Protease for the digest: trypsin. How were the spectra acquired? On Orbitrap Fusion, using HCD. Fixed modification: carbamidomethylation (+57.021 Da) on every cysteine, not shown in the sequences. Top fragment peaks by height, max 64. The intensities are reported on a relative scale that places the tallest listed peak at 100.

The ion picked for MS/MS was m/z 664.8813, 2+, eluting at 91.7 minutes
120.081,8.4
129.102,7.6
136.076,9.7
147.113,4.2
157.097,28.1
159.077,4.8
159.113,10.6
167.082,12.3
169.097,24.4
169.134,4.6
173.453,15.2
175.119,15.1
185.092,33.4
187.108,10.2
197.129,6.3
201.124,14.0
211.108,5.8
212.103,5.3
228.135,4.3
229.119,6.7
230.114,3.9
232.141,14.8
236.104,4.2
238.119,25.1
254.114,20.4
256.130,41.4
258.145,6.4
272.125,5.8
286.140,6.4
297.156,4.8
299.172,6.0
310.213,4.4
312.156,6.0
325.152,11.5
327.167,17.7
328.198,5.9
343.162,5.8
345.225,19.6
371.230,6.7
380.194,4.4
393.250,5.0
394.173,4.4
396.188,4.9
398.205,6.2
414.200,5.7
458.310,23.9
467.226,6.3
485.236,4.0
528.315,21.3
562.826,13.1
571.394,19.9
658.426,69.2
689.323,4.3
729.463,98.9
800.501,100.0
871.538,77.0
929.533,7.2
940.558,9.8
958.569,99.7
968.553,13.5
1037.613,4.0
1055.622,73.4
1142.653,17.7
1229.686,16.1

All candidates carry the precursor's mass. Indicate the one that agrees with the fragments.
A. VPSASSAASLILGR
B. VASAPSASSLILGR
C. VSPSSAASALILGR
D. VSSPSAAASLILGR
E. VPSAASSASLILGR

D
Compare the matched b and y ions: 10 for A, 8 for B, 12 for C, 15 for D and 9 for E.

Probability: 0.99
Fragment matches: y1 175.119 | y2 232.141 | y3 345.225 | y4 458.310 | y5 571.394 | y6 658.426 | y7 729.463 | y8 800.501 | y9 871.538 | y10 958.569 | y11 1055.622 | y11++ 528.315 | y12 1142.653 | y13 1229.686 | b2 187.108 | y3-NH3 328.198 | y10-H2O 940.558 | y11-H2O 1037.613 | y12-H2O++ 562.826 | b2-H2O 169.097 | b3-H2O 256.130 | a2 159.113 | internal SP-CO 157.097 | internal SA 159.077 | internal SP-H2O 167.082 | internal SP 185.092 | internal SL 201.124 | internal SAA-H2O 212.103 | internal SAA 230.114 | internal SSP-H2O 254.114 | internal SSP 272.125 | internal PSAA 327.167 | internal SPSA 343.162 | internal PSAAA 398.205 | internal PSAAAS 485.236